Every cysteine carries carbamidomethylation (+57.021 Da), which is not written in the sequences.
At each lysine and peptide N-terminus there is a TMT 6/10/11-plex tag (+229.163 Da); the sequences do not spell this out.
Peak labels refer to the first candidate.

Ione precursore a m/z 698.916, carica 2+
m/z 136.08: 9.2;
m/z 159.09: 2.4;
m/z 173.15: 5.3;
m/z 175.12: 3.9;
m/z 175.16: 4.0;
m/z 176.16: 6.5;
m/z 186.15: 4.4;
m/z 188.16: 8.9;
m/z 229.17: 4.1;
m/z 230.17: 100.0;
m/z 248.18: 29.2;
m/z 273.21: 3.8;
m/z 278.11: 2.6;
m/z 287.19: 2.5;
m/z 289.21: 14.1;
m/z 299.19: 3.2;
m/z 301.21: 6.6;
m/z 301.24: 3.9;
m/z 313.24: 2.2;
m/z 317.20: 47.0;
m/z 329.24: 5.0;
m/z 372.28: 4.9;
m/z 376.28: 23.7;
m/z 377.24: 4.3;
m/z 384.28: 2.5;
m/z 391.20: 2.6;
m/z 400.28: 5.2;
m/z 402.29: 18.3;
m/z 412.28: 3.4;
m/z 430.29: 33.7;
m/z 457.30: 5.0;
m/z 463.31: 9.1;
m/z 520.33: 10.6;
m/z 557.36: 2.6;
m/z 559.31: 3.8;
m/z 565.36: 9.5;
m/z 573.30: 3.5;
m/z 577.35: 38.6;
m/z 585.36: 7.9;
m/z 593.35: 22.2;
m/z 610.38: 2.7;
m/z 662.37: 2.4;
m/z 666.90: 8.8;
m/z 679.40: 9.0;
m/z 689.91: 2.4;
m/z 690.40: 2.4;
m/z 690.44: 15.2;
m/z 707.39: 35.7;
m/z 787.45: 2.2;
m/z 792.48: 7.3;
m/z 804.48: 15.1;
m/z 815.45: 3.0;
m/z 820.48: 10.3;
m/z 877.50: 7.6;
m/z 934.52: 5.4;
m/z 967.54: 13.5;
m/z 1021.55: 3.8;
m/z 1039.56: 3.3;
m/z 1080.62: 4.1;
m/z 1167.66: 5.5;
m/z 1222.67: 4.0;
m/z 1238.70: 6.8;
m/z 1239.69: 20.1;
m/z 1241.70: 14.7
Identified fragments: Y immonium 136.08 | tag ion 230.17 | int(YN) 278.11 | a1+ 289.21 | b1+ 317.20 | y1+ 376.28 | int(LYN) 391.20 | a2+ 402.29 | b2-H2O+ 412.28 | b2+ 430.29 | y2+ 463.31 | y3+ 520.33 | a3+ 565.36 | y4+ 577.35 | b3+ 593.35 | a4+ 679.40 | p-H2O++ 689.91 | p-NH3++ 690.40 | y5+ 690.44 | b4+ 707.39 | y6-NH3+ 787.45 | a5+ 792.48 | y6+ 804.48 | b5+ 820.48 | b6+ 877.50 | b7+ 934.52 | y7+ 967.54 | b8+ 1021.55 | y8+ 1080.62
Peptide candidates:
1. SLYNLGGSK (99%)
Molecular formula: C57[13C]8H107N13[15N]2O18 | Matched intensity: 70% | Bonds covered: 8 of 8 | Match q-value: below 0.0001 | Species: Homo sapiens | Order not shown by the fragments: none

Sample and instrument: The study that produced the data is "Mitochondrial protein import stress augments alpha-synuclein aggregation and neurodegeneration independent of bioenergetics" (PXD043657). The analysed material came from Mus musculus. Conditions of this sample: material: spinal cord, Triton X-100 insoluble fraction; extract: 0.5% Triton X-100 insoluble fraction. The enzyme used for digestion was trypsin. Instrument: Orbitrap Fusion Lumos.